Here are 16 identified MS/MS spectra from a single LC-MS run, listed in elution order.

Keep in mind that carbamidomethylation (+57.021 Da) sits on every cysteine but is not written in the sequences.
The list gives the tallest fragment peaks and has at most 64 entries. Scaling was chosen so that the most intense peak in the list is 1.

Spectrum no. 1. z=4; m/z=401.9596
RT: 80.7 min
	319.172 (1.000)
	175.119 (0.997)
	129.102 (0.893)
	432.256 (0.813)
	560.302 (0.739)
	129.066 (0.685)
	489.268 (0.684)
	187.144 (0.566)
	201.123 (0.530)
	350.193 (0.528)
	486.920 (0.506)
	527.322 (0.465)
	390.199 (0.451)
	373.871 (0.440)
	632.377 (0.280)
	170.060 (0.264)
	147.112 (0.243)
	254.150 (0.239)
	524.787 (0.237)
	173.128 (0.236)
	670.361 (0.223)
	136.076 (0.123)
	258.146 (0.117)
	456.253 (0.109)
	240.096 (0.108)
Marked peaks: y1 = 175.119, b2-H2O = 240.096, IGS internal = 258.146, y3 = 319.172, y9+++ = 350.193, y10+++ = 373.871, y4 = 432.256, y8++ = 456.253, y9++ = 524.787, y10++ = 560.302, y6 = 670.361
Candidates:
- EQDLAHLQTHIGSR (99%)
Elemental formula: C67H109N23O23
Calculated mass: 1603.8067 Da
Order not fixed by the main ion series: E1-L4, L7-Q8, T9-H10, G12-S13

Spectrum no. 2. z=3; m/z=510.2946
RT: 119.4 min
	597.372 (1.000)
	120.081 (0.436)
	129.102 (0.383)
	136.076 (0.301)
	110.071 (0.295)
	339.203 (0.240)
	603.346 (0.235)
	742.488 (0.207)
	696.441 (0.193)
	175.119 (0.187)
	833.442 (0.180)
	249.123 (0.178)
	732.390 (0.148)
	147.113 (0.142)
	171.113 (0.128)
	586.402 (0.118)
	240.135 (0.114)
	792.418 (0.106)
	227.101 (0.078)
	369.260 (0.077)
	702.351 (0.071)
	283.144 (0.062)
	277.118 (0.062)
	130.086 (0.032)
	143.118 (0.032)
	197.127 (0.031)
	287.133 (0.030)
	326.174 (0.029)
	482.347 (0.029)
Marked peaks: y1-H2O = 129.102, y1-NH3 = 130.086, y1 = 147.113, b3 = 369.260, b4 = 482.347, b5 = 597.372, y5 = 603.346, b6 = 696.441, y6 = 732.390, y7 = 833.442
Candidates:
- RLVLDVTENTQLK (99%)
Elemental formula: C66H117N19O22
Calculated mass: 1527.8621 Da
Order not fixed by the main ion series: R1-V3, N9-L12

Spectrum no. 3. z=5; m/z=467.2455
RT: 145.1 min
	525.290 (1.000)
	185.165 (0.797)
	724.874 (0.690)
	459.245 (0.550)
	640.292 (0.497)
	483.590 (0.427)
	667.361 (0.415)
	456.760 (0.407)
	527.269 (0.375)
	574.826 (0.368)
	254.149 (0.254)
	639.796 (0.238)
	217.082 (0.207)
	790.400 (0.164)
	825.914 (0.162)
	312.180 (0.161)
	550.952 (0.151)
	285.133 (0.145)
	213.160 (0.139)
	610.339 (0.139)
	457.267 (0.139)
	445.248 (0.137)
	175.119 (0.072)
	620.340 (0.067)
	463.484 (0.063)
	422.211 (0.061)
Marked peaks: y1 = 175.119, a2 = 185.165, b2 = 213.160, SE internal = 217.082, VPG internal = 254.149, NAVH internal = 422.211, y11+++ = 445.248, y7++ = 456.760, y12+++ = 483.590, y8++ = 525.290, y13+++ = 527.269, y14+++ = 550.952, y9++ = 574.826, y10++ = 610.339, y11++ = 667.361, y12++ = 724.874, y13++ = 790.400, y14++ = 825.914
Candidates:
- LVPGVSEAMDNAVHHAYIRPR (99%)
Elemental formula: C102H162N32O29S
Calculated mass: 2331.1906 Da
Order not fixed by the main ion series: L1-V2, P3-E7, H15-P20

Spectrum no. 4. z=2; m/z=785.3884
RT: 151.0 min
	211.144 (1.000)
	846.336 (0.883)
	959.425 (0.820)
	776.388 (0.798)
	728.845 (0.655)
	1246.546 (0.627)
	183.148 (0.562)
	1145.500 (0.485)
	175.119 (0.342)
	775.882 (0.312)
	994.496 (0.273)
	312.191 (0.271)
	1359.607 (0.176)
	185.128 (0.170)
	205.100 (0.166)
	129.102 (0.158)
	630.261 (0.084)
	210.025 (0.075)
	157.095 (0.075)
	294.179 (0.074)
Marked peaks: y1-H2O = 129.102, a2 = 183.148, b2 = 211.144, PLT-H2O internal = 294.179, PLT internal = 312.191, y5 = 630.261, y12++ = 728.845, precursor-H2O++ = 776.388, y7 = 846.336, y8 = 959.425, y9 = 1145.500, y10 = 1246.546
Candidates:
- LPLTWLSEGCHEK (99%)
Elemental formula: C70H108N18O21S
Calculated mass: 1568.7657 Da
Order not fixed by the main ion series: S7-E8, G9-K13

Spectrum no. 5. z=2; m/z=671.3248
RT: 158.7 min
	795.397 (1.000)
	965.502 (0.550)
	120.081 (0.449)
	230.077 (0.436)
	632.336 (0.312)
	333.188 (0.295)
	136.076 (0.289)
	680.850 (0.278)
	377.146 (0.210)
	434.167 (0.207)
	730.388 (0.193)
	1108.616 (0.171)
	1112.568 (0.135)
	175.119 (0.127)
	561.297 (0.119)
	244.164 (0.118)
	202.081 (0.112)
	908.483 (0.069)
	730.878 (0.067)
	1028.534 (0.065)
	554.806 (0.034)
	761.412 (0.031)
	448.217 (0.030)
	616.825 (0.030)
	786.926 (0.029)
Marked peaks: immonium F = 120.081, immonium Y = 136.076, y1 = 175.119, a2 = 202.081, b2 = 230.077, y3 = 333.188, b3 = 377.146, b4 = 434.167, y4 = 448.217, y5 = 561.297, y6 = 632.336, y7 = 795.397, y8 = 908.483, y9 = 965.502, y10 = 1112.568
Candidates:
- NDFGIYALDTGR (99%)
Elemental formula: C59H88N16O20
Calculated mass: 1340.6361 Da
Order not fixed by the main ion series: N1-D2, T10-G11

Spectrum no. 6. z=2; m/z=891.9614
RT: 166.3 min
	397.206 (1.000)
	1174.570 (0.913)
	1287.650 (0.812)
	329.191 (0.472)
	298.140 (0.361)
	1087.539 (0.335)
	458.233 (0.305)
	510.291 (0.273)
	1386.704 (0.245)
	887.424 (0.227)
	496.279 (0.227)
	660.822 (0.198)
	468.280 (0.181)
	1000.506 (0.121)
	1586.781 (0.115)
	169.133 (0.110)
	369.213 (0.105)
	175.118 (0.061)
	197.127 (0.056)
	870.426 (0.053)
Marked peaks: a2 = 169.133, y1 = 175.118, b2 = 197.127, PAE internal = 298.140, y3 = 329.191, a4 = 369.213, b4 = 397.206, y4 = 458.233, a5 = 468.280, b5 = 496.279, PAEVL internal = 510.291, y8 = 887.424, y9 = 1000.506, y10 = 1087.539, y11 = 1174.570, y12 = 1287.650, y13 = 1386.704, y15 = 1586.781
Candidates:
- VPAEVLSSLNSIDEPGR (99%)
Elemental formula: C76H127N21O28
Calculated mass: 1781.9159 Da
Order not fixed by the main ion series: V1-P2, A3-E4, N10-D13, P15-G16

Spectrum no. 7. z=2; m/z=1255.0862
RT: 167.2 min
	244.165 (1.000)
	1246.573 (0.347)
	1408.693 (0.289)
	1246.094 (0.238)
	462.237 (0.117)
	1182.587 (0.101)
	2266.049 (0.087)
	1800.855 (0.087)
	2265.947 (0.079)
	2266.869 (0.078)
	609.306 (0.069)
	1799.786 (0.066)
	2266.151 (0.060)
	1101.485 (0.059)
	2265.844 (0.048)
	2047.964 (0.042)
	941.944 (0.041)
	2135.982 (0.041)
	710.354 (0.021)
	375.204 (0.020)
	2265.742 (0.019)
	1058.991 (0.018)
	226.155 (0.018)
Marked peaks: y2-H2O = 226.155, y2 = 244.165, y3 = 375.204, y4 = 462.237, y5 = 609.306, y6 = 710.354, b18-H2O++ = 941.944, b20-H2O++ = 1058.991, b11 = 1101.485, precursor-H2O++ = 1246.094, precursor-NH3++ = 1246.573, y12 = 1408.693
Candidates:
- AWGATGAEELDGREENITFSMPK (90%)
Elemental formula: C108H165N29O38S
Calculated mass: 2508.1591 Da
Order not fixed by the main ion series: A1-D11, G12-I17, P22-K23

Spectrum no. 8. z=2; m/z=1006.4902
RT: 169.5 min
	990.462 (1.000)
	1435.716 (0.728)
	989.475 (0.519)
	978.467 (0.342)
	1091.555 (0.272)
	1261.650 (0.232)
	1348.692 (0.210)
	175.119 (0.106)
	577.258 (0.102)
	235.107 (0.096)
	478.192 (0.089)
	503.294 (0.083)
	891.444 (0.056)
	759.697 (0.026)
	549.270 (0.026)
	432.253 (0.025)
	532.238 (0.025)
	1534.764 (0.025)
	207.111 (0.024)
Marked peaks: y1 = 175.119, a2 = 207.111, b2 = 235.107, y4 = 432.253, b4 = 478.192, y5 = 503.294, a5 = 549.270, b5 = 577.258, y8 = 891.444, y9 = 978.467, y10 = 1091.555, y12 = 1261.650, y13 = 1348.692, y14 = 1435.716, y15 = 1534.764
Candidates:
- YAENVSSGLLSCDIASGIR (99%)
Elemental formula: C84H138N24O31S
Calculated mass: 2010.9681 Da
Order not fixed by the main ion series: Y1-A2, E3-N4, G8-L9, C12-I14, S16-I18

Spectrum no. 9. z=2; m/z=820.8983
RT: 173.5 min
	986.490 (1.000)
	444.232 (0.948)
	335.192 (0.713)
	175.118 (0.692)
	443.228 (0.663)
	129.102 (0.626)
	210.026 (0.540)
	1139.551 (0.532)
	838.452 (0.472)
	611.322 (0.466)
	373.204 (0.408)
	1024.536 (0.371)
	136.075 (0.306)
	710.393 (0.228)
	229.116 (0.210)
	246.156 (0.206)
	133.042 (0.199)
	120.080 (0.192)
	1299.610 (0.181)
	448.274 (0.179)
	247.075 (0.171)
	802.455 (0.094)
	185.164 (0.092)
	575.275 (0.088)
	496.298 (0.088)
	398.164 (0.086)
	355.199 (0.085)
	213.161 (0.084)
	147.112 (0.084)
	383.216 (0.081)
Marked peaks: immonium C(cam) = 133.042, y1 = 175.118, b2 = 229.116, y2 = 246.156, y3 = 383.216, y4 = 496.298, y5 = 611.322, y6 = 710.393, y7 = 838.452, y8 = 1024.536, y9 = 1139.551, y10 = 1299.610
Candidates:
- LDLCDWQVDLHAR (99%)
Elemental formula: C71H109N21O22S
Calculated mass: 1639.7777 Da
Order not fixed by the main ion series: L1-D2

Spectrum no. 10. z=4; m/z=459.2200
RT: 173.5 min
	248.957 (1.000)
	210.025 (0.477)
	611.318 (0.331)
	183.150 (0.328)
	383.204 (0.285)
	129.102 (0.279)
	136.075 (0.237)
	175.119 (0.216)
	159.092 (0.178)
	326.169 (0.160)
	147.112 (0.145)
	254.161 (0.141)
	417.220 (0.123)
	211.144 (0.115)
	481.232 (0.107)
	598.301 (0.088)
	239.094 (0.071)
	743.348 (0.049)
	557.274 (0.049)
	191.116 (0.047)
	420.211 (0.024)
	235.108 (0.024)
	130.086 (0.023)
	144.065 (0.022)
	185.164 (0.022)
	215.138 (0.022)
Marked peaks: y1-H2O = 129.102, y1-NH3 = 130.086, y1 = 147.112, immonium W = 159.092, b2 = 254.161, b3 = 383.204, y4 = 420.211, y8++ = 481.232, y5 = 557.274, b5 = 611.318, y6 = 743.348
Candidates:
- RPELDFDAFWHEGSK (99%)
Elemental formula: C84H116N22O25
Calculated mass: 1832.8482 Da
Order not fixed by the main ion series: R1-P2, L4-D5, F6-D7, A8-F9, E12-S14

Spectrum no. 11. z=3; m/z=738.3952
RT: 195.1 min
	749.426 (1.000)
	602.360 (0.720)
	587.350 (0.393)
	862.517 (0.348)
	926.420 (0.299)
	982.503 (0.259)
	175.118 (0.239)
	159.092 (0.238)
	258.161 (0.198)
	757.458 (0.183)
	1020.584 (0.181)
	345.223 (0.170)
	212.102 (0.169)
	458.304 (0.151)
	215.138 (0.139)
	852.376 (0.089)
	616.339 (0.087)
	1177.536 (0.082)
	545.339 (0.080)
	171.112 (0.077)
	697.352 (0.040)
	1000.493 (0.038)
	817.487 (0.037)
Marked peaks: immonium W = 159.092, y1 = 175.118, NP internal = 212.102, TL internal = 215.138, a2 = 258.161, y5 = 545.339, y6 = 602.360, y12++ = 616.339, y7 = 749.426, y8 = 862.517, b8 = 982.503, y10 = 1020.584
Candidates:
- WVKPEDLNPNGTLFGGSLLR (90%)
Elemental formula: C101H157N27O29
Calculated mass: 2212.1641 Da
Order not fixed by the main ion series: W1-N8, P9-N10, G11-T12, G16-L19

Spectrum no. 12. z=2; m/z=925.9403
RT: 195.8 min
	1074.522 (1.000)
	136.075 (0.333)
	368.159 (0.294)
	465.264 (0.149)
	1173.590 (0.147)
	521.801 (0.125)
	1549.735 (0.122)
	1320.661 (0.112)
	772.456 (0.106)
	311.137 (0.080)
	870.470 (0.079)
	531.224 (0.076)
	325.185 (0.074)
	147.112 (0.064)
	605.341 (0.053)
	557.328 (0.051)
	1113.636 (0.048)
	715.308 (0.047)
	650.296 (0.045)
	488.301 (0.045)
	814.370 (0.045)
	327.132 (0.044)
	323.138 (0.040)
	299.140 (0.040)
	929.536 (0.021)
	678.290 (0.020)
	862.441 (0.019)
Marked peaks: immonium Y = 136.075, y1 = 147.112, YY-CO internal = 299.140, FY internal = 311.137, YY internal = 327.132, b3 = 368.159, b4 = 531.224, a5 = 650.296, b5 = 678.290, y8 = 862.441, y10 = 1074.522, y11 = 1173.590, y12 = 1320.661
Candidates:
- GFYYFVPDMTAAQVNK (90%)
Elemental formula: C87H123N19O24S
Calculated mass: 1849.8709 Da
Order not fixed by the main ion series: G1-Y3, P7-D8, M9-N15
Probably mixed in: LGHTPVPVQLAIGSEDNFQGQVDLIK, charge 3, m/z 925.83; its peaks: b6 = 605.341, y7 = 772.456, b11 = 1113.636, y14 = 1549.735

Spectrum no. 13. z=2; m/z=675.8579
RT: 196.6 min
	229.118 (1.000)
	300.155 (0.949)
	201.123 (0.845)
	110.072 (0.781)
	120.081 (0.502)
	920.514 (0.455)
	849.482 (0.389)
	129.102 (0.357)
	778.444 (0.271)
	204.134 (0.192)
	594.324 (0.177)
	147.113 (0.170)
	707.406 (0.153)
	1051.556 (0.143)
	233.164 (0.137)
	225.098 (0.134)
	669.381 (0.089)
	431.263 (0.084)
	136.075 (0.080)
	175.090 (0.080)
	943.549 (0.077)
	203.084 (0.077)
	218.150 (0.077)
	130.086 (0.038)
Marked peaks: y1-H2O = 129.102, y1-NH3 = 130.086, immonium Y = 136.075, y1 = 147.113, AM-CO internal = 175.090, a2 = 201.123, AM internal = 203.084, y2 = 204.134, b2 = 229.118, b3 = 300.155, y4 = 431.263, y5 = 594.324, y6 = 707.406, y7 = 778.444, y8 = 849.482, y9 = 920.514, y10 = 1051.556
Candidates:
- DLAMAAALYNIGK (99%)
Elemental formula: C60H99N15O18S
Calculated mass: 1349.7013 Da
Order not fixed by the main ion series: D1-L2, N10-I11

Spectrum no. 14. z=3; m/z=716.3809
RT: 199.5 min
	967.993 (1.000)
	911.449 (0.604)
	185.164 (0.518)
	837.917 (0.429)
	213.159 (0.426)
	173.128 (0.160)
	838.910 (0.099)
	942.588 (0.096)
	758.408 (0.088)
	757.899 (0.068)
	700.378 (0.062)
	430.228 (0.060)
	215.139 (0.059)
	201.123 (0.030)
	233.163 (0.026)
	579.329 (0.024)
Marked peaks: LS-CO internal = 173.128, a2 = 185.164, LS internal = 201.123, b2 = 213.159, y10++ = 579.329, y13++ = 757.899, y14++ = 837.917, y15++ = 911.449, y16++ = 967.993
Candidates:
- VILFCDIERPLSSPLMTR (90%)
Elemental formula: C95H159N25O27S2
Calculated mass: 2146.1279 Da
Order not fixed by the main ion series: V1-I2, D6-E8, R9-R18

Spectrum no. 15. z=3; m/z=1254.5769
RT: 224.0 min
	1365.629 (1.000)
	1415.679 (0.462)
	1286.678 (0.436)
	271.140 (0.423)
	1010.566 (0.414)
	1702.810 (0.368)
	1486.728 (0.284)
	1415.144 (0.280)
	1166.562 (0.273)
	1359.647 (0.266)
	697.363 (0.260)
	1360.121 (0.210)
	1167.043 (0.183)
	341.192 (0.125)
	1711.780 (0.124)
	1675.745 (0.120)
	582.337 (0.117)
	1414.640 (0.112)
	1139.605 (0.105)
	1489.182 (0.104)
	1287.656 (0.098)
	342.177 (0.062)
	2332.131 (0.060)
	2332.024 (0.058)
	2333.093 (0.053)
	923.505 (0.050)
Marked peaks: b3 = 271.140, y3 = 341.192, b4 = 342.177, y5 = 582.337, y6 = 697.363, y9 = 1010.566, y10 = 1139.605, y22++ = 1166.562, y11 = 1286.678, y26++ = 1359.647, y27-H2O++ = 1414.640, y27-NH3++ = 1415.144, y13 = 1486.728, y28++ = 1489.182, y15 = 1702.810, y22 = 2332.131
Candidates:
- AQAAADEQMQGETVSGAGDEITDAEFESLLDQLHGK (90%)
Elemental formula: C156H245N43O63S
Calculated mass: 3760.7010 Da
Order not fixed by the main ion series: A1-A3, A5-Q8, M9-Q10, G11-V14, S15-I21, T22-D23, A24-E25, S28-L30, Q32-L33, H34-K36

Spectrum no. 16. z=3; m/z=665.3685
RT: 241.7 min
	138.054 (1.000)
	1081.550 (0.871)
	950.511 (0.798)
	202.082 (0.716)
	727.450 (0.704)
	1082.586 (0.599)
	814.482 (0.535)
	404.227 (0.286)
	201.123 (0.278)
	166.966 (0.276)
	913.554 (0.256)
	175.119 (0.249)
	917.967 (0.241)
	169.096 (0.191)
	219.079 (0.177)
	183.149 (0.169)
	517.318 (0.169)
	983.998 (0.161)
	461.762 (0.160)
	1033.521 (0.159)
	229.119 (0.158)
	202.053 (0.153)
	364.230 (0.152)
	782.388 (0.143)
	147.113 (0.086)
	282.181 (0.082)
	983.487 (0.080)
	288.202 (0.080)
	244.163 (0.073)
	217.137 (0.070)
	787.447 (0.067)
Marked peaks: y1 = 147.113, y2-NH3 = 201.123, LD internal = 229.119, y6++ = 364.230, y3 = 404.227, y4 = 517.318, y6 = 727.450, b7 = 787.447, y7 = 814.482, y8 = 913.554, b8 = 950.511, b9 = 1081.550
Candidates:
- FLDRVVGYMVSPLLWAK (99%)
Elemental formula: C96H148N22O22S
Calculated mass: 1993.0859 Da
Order not fixed by the main ion series: F1-G7, P12-L13, W15-A16

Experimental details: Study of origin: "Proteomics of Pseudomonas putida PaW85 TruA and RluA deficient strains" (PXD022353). This sample is of Pseudomonas putida KT2440 origin. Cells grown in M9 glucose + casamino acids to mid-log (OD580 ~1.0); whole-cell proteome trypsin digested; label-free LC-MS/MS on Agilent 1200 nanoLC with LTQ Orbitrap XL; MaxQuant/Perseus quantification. Sample conditions: strain: PaW85 (KT2440 isogenic); material: whole cells; genotype: wild type; medium: M9 glucose + casamino acids; time: mid-log phase. Cleavage enzyme: trypsin. Analysis was carried out on LTQ Orbitrap XL.